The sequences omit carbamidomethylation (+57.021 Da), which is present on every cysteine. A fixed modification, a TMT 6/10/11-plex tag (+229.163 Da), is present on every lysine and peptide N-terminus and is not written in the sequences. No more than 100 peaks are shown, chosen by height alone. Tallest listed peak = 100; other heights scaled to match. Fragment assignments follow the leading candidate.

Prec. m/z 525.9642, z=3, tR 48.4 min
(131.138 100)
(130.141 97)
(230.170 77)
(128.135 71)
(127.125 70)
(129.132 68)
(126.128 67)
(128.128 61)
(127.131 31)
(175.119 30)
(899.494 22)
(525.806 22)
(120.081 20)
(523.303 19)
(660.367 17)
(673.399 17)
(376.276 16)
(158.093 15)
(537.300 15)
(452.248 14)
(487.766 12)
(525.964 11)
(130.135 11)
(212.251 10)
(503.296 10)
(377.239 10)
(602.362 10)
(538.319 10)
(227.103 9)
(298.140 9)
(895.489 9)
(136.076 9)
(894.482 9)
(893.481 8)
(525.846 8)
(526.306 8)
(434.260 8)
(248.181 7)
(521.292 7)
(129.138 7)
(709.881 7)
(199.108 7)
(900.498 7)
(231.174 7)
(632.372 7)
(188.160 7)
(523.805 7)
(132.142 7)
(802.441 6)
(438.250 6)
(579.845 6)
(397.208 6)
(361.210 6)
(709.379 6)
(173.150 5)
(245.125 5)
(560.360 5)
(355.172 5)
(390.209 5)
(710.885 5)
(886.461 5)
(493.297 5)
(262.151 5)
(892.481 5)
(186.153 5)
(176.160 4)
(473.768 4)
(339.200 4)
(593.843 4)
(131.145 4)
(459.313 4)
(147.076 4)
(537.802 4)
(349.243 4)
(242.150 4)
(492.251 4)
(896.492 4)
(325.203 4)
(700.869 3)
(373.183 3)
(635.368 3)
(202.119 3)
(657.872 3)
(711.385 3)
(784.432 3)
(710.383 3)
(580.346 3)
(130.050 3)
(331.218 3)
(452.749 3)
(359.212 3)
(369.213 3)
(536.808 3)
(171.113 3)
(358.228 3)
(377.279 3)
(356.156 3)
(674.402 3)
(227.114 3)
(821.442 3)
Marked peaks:
mz,ion
131.138,reporter ion
130.141,reporter ion
230.170,intact tag
128.135,reporter ion
127.125,reporter ion
129.132,reporter ion
126.128,reporter ion
128.128,reporter ion
127.131,reporter ion
175.119,y1
899.494,y8
120.081,imm. F
660.367,b4-NH3
673.399,y6
158.093,y1-NH3
537.300,b8 2+
452.248,b6 2+
487.766,b7 2+
525.964,precursor 3+
130.135,reporter ion
503.296,y4
377.239,b1
602.362,y5
227.103,internal PE
298.140,internal PEA
434.260,b2
521.292,b3
129.138,reporter ion
199.108,internal PE-CO
900.498,y8 isotope
231.174,intact tag isotope
132.142,reporter ion isotope
802.441,y7
397.208,internal PEAV
245.125,y2-NH3
390.209,y3
886.461,b6-NH3
493.297,a3
262.151,y2
339.200,b4 2+
593.843,b9 2+
131.145,reporter ion
537.802,b8 2+ isotope
349.243,a1
242.150,internal IQ
373.183,y3-NH3
657.872,b10 2+
784.432,y7-H2O
452.749,b6 2+ isotope
171.113,internal AV
674.402,y6 isotope
Proposed sequence: FGSRPEAVIQSR [0.99]
Modified residues: only the fixed ones; Formula: C66[13C]4H115N20[15N]O20; Calculated mass: 1574.8732 Da; Error: -1.5 ppm; Cleavages seen: 11 of 11; Source protein: LIM domain and actin-binding protein 1 (Lima1, Q9ERG0); Residues: 130-141; Species: Mus musculus

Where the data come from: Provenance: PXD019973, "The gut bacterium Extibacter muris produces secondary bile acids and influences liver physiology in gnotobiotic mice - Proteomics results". The sample originates from Mus musculus. Experimental condition: material: liver. Cleaved with trypsin. The measurements were made on Q Exactive HF.